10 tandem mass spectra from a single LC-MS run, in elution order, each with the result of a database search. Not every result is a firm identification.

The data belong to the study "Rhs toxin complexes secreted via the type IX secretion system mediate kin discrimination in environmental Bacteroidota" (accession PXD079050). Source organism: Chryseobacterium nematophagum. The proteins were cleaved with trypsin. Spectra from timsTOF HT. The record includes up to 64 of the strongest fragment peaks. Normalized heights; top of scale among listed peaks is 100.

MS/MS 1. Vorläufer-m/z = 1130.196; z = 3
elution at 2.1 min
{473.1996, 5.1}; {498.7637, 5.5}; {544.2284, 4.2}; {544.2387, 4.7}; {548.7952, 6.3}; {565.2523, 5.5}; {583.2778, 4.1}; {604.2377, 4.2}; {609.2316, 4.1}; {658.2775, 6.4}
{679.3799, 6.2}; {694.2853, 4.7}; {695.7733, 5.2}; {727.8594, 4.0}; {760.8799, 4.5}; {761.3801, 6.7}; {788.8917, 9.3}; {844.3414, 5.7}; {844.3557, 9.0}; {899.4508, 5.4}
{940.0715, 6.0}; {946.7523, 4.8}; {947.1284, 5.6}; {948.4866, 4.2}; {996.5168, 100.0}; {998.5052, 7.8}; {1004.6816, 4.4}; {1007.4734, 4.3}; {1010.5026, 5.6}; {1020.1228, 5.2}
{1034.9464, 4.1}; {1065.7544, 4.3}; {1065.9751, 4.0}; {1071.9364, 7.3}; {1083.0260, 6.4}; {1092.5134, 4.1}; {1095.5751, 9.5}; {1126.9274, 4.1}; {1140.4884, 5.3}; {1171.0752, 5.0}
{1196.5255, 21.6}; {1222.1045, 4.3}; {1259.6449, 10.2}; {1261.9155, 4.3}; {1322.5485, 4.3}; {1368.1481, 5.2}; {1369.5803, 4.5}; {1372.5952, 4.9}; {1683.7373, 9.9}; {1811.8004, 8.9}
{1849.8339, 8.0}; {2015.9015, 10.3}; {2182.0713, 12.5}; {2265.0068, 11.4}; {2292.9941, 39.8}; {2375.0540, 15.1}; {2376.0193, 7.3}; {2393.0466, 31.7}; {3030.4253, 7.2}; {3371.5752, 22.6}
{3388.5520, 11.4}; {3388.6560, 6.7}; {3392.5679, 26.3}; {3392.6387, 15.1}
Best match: unknown
Some peaks fit a peptide that may have been co-isolated: ETQNANWTNFYSNIQGFNYVPGYEYVLR, 3+, precursor 1129.86. Ions: 473.1996 = b4, 544.2387 = b5, 658.2775 = b6, 679.3799 = y5, 844.3557 = b7, 996.5168 = y8, 1369.5803 = b11, 1683.7373 = b14, 1811.8004 = b15, 2182.0713 = y18, 2292.9941 = b19

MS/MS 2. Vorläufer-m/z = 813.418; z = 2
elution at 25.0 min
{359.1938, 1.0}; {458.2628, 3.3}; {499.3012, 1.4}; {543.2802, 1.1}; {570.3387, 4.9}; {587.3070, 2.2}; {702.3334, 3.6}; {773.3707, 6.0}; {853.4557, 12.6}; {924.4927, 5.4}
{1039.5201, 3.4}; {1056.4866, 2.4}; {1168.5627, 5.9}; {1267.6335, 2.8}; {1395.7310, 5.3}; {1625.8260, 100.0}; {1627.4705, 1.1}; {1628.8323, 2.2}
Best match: unidentified
Some peaks fit a peptide that may have been co-isolated: TEKVENAPADAPNIR, 2+, precursor 812.91. Ions: 359.1938 = b3, 458.2628 = b4, 499.3012 = y4, 570.3387 = y5, 587.3070 = b5, 853.4557 = y8, 924.4927 = y9

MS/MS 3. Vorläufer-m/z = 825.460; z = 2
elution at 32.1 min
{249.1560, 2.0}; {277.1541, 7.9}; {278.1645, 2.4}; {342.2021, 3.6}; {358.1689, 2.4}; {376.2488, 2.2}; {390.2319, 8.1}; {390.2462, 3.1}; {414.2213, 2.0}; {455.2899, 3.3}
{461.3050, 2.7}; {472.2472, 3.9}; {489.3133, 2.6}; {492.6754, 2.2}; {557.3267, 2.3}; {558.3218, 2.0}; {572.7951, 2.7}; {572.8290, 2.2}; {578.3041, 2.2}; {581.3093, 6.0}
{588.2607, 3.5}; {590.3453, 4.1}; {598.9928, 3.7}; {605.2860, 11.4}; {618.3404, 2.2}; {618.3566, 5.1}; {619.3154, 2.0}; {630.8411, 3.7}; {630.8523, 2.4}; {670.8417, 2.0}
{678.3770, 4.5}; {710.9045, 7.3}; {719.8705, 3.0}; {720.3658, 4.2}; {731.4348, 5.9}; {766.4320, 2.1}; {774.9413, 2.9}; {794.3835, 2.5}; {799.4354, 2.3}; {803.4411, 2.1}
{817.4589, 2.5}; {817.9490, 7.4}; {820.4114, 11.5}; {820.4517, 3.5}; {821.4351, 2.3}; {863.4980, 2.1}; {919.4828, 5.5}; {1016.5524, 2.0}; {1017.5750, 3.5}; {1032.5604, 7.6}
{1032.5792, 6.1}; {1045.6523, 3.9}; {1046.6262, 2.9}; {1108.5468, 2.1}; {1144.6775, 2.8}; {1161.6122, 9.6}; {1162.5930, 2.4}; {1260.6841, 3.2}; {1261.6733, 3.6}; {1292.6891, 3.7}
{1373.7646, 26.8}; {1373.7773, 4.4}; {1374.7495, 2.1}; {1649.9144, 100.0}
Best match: none found

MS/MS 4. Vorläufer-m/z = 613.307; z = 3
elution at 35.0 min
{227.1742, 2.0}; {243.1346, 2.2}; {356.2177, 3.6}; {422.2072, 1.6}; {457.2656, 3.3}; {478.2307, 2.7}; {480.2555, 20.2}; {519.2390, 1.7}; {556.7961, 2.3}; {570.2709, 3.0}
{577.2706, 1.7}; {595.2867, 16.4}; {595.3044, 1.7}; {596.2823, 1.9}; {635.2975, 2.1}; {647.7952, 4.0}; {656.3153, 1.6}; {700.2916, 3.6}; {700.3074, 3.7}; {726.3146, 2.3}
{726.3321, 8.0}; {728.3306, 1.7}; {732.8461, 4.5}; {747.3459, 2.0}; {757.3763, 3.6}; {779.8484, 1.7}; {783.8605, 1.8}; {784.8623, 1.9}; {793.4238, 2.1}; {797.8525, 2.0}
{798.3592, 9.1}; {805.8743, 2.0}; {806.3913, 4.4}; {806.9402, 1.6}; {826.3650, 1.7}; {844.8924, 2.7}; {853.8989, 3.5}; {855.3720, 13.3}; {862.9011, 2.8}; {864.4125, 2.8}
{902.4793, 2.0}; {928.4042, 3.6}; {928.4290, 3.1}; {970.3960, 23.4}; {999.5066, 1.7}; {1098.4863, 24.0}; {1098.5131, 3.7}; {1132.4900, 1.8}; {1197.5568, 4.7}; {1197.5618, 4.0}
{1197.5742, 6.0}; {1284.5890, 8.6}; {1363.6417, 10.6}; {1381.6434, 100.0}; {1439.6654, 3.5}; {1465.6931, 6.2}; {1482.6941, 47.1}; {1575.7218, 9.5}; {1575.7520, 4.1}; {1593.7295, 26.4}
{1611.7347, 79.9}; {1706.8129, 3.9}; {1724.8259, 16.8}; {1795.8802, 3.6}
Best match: no peptide assigned

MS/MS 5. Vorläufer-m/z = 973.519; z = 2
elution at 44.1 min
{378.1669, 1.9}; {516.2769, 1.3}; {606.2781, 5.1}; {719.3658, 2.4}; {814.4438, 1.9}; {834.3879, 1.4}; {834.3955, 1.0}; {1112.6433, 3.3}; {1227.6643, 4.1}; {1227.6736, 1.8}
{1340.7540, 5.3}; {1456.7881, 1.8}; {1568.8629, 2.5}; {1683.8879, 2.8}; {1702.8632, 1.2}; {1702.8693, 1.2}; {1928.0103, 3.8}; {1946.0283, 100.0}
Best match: QISLDEVKKWITDQDK
Confidence in the match: weak
Peak assignments: 1946.0283 = precursor, 1340.7540 = b11, 606.2781 = y5, 719.3658 = y6, 1227.6736 = b10

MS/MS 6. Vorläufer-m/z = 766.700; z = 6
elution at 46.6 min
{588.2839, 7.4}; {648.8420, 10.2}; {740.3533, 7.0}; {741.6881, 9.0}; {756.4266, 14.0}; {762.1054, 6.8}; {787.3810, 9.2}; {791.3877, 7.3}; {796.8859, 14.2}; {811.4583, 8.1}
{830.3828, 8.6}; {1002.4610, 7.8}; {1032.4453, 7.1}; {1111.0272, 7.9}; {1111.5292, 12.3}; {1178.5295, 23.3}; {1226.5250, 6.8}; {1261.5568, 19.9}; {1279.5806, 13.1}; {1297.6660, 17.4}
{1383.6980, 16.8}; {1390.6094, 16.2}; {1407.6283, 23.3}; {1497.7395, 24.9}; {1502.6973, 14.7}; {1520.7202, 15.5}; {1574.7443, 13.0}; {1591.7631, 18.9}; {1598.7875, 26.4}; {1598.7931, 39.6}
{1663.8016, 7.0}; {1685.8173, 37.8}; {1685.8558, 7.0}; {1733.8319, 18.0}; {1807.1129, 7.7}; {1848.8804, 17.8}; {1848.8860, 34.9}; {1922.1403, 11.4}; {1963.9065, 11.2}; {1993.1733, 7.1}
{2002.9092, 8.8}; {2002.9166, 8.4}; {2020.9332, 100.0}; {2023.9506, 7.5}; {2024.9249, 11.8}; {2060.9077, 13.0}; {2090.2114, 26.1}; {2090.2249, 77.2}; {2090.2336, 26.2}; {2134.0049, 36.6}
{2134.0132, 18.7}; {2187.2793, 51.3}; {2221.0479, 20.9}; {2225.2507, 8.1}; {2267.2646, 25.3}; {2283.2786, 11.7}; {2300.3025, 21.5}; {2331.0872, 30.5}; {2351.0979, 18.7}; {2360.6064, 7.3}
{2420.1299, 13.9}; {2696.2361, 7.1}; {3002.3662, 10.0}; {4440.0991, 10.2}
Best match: unknown

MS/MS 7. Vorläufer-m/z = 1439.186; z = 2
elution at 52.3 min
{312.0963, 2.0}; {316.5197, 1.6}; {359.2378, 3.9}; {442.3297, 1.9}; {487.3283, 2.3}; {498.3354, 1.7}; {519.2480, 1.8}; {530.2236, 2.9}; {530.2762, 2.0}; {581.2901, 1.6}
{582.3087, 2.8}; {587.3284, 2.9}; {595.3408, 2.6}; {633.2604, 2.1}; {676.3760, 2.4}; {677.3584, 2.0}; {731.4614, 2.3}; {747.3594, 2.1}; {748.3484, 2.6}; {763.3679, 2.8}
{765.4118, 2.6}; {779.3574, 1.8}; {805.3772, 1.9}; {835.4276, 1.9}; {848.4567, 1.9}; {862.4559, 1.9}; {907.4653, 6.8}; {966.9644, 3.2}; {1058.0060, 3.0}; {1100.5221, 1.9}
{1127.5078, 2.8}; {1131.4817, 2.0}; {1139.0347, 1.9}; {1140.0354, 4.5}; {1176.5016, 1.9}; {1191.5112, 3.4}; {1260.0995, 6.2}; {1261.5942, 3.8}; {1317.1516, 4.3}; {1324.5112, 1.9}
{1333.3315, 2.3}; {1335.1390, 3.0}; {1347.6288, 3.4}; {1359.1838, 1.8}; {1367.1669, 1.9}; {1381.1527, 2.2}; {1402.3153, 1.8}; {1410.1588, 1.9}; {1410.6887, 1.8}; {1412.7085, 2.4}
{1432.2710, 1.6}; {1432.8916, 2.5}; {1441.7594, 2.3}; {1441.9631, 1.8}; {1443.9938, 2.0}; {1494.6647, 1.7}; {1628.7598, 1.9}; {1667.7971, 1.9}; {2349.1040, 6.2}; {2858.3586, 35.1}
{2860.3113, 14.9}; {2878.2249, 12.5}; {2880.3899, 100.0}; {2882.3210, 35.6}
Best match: unknown

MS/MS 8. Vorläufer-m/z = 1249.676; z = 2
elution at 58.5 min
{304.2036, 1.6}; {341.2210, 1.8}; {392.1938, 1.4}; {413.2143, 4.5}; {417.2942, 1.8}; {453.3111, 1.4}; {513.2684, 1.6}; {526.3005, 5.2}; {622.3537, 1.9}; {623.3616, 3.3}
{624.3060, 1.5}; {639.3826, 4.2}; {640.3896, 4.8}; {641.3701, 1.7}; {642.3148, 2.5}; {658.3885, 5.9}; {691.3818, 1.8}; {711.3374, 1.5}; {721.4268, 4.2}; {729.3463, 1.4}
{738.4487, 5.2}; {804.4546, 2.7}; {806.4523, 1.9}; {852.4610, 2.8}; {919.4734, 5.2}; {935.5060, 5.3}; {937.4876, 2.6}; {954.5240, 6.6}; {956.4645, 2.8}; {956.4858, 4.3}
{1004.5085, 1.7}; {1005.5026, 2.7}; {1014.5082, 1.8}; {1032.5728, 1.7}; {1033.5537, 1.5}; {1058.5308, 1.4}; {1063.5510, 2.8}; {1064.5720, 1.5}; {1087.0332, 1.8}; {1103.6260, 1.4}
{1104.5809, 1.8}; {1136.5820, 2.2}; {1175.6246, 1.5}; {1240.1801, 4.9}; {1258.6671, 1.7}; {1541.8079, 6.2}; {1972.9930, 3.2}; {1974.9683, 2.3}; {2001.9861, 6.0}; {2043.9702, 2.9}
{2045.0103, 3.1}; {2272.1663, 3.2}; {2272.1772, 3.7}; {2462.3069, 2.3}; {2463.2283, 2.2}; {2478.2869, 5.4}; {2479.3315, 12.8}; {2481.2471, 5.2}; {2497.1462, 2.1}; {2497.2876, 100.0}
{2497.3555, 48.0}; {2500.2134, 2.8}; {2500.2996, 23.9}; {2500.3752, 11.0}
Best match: not identified
Some peaks fit a peptide that may have been co-isolated: LINANIVDTPLETAITQTVNGTAK, 2+, precursor 1249.18. Ions: 341.2210 = b3, 526.3005 = b5, 639.3826 = b6, 738.4487 = b7, 954.5240 = b9, 1032.5728 = y10

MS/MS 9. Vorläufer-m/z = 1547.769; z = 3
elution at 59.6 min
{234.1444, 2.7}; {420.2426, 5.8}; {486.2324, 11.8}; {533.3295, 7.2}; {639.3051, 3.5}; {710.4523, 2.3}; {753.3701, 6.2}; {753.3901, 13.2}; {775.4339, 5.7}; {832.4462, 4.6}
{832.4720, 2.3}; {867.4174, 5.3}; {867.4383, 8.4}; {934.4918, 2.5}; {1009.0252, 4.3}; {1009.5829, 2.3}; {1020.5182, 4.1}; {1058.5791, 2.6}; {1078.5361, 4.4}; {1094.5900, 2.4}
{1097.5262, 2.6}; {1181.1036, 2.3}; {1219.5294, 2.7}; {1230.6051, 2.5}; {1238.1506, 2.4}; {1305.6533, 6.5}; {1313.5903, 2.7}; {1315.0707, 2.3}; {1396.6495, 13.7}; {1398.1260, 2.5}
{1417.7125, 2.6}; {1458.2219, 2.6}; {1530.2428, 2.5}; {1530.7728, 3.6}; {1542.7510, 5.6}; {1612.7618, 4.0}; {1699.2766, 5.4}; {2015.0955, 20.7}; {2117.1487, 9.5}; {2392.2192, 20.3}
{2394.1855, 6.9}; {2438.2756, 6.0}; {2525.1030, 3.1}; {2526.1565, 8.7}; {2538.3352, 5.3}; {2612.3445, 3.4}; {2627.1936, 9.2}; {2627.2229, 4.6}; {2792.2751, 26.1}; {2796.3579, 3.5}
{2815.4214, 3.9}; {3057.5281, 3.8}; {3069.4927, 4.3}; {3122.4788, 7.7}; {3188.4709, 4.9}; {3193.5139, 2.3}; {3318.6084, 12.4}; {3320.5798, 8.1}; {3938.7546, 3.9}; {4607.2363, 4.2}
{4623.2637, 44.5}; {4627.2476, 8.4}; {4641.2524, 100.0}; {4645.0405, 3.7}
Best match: not identified

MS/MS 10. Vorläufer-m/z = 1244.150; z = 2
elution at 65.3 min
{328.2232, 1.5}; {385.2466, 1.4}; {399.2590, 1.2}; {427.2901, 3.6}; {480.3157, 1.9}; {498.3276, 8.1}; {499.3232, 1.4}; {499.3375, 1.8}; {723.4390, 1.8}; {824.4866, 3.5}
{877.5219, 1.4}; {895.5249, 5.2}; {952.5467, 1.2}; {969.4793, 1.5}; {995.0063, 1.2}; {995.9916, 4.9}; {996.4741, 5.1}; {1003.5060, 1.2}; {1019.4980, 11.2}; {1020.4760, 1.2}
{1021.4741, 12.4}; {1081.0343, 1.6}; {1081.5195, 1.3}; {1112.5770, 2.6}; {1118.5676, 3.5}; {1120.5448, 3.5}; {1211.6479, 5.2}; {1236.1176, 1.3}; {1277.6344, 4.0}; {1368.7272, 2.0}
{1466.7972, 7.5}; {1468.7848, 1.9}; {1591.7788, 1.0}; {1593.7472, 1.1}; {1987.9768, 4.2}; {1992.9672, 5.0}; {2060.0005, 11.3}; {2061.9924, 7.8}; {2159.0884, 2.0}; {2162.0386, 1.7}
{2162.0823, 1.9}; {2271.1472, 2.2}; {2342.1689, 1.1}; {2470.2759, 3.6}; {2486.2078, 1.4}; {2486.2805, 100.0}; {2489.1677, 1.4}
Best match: unknown
Some peaks fit a peptide that may have been co-isolated: TLIVAPQTAGC[Carbamidomethyl]VGVVPM[Oxidation]QC[Carbamidomethyl]LQVK, 2+, precursor 1243.15. Ions: 328.2232 = b3, 427.2901 = b4, 498.3276 = b5, 723.4390 = b7, 824.4866 = b8, 895.5249 = b9, 952.5467 = b10, 1019.4980 = y8, 1112.5770 = b11, 1118.5676 = y9, 1211.6479 = b12, 1466.7972 = b15, 1987.9768 = y18